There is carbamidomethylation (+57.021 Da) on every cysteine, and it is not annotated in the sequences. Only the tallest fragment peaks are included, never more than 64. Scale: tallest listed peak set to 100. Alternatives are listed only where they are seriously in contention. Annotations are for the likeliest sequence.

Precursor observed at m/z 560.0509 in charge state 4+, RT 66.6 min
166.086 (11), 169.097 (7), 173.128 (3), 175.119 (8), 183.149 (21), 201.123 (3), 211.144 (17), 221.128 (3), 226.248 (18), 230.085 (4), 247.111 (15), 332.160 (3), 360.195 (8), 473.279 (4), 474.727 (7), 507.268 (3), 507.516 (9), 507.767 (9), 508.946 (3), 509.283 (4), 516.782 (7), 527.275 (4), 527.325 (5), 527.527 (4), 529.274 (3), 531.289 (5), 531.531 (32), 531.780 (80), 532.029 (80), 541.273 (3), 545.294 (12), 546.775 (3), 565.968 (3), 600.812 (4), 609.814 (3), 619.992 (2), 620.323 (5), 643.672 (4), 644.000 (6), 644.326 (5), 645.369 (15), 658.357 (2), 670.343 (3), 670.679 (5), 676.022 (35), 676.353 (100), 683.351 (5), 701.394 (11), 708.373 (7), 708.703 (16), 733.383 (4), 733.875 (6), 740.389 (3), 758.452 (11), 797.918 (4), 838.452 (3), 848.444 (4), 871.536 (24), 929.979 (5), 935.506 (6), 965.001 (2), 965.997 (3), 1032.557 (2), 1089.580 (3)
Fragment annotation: 175.119: y1, 183.149: a2, 211.144: b2, 332.160: internal-PAY, 507.516: y18^4, 507.767: y18^4 13C, 516.782: y9^2, 531.289: y4, 531.780: y19^4, 532.029: y19^4 13C, 545.294: y10^2, 565.968: y15^3, 600.812: y11-H2O^2, 609.814: y11^2, 620.323: y16^3, 644.000: y17^3, 658.357: internal-PPAYTK, 676.353: y18^3, 683.351: y12^2, 701.394: y6, 708.703: y19^3, 733.875: y13^2, 797.918: y14^2, 838.452: y7, 848.444: y15^2, 929.979: y16^2, 935.506: y8, 1032.557: y9, 1089.580: y10
Best match: IPPAYTKTFQ[+0.9840]GPPHGIQVER
Reliability: secure
Modified residues: deamidation on Q10
Elemental formula: C103H157N27O29
Calculated mass: 2236.1641 Da
Matched intensity: 62%
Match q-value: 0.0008
Precursor neutral mass: 2236.174 Da
Order not shown by the fragments: G15-I16, Q17-E19

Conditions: Sample organism: Arabidopsis thaliana. Sample details: strain: Col-0; genotype: wild type; material: shoot; treatment: abscisic acid (ABA); dose: 50 µM; time: 90 min; extract: phosphopeptide enrichment (HAMMOC). Digestion enzyme: trypsin. Precursors were fragmented using HCD; instrument: Q Exactive.